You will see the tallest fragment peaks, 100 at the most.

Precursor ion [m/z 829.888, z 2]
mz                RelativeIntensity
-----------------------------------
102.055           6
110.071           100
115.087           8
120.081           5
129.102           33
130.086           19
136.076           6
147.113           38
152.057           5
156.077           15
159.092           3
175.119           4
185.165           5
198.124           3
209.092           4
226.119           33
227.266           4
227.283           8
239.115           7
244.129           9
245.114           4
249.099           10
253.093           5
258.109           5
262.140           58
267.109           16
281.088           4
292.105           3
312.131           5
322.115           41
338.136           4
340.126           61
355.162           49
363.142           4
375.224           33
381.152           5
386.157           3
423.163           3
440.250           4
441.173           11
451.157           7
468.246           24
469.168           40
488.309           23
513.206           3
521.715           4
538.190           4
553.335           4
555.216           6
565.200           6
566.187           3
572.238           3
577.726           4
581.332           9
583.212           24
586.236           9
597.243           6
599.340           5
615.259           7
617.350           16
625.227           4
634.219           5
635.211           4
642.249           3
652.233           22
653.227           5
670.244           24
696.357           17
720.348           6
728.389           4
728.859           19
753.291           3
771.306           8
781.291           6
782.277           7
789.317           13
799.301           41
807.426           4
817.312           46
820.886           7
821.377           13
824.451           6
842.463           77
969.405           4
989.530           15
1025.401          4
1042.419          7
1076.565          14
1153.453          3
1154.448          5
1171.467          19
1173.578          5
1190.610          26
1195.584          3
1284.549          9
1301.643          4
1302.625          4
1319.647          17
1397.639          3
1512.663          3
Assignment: SDHENSFPQELLDK (99%)
Modifications: none
Matched intensity: 88%
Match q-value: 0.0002
Fragment annotation: 147.11 (y1); 262.14 (y2); 375.22 (y3); 488.31 (y4); 617.35 (y5); 842.46 (y7); 989.53 (y8); 1076.57 (y9); 1190.61 (y10); 1319.65 (y11); 728.86 (y12^2); 340.13 (b3); 469.17 (b4); 583.21 (b5); 670.24 (b6); 817.31 (b7); 1042.42 (b9); 521.72 (b9^2); 1171.47 (b10); 586.24 (b10^2); 1284.55 (b11); 1397.64 (b12); 1512.66 (b13); 129.10 (y1-H2O); 130.09 (y1-NH3); 244.13 (y2-H2O); 245.11 (y2-NH3); 599.34 (y5-H2O); 728.39 (y6-NH3); 824.45 (y7-H2O); 1173.58 (y10-NH3); 1301.64 (y11-H2O); 1302.63 (y11-NH3); 720.35 (y12-NH3^2); 322.12 (b3-H2O); 451.16 (b4-H2O); 565.20 (b5-H2O); 566.19 (b5-NH3); 652.23 (b6-H2O); 799.30 (b7-H2O); 1025.40 (b9-NH3); 513.21 (b9-NH3^2); 1153.45 (b10-H2O); 1154.45 (b10-NH3); 577.73 (b10-NH3^2); 312.13 (a3); 441.17 (a4); 555.22 (a5); 642.25 (a6); 789.32 (a7); 820.89 (parent-H2O^2); 821.38 (parent-NH3^2); 198.12 (int PQ-CO); 226.12 (int PQ); 239.12 (int HE-CO); 249.10 (int HE-H2O); 253.09 (int DH); 258.11 (int QE); 267.11 (int HE); 355.16 (int PQE); 363.14 (int HEN-H2O); 381.15 (int HEN); 468.25 (int PQEL); 581.33 (int PQELL); 696.36 (int PQELLD); 102.06 (immonium E); 110.07 (immonium H); 120.08 (immonium F)

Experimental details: The sample was digested using trypsin. Fragmentation type: HCD.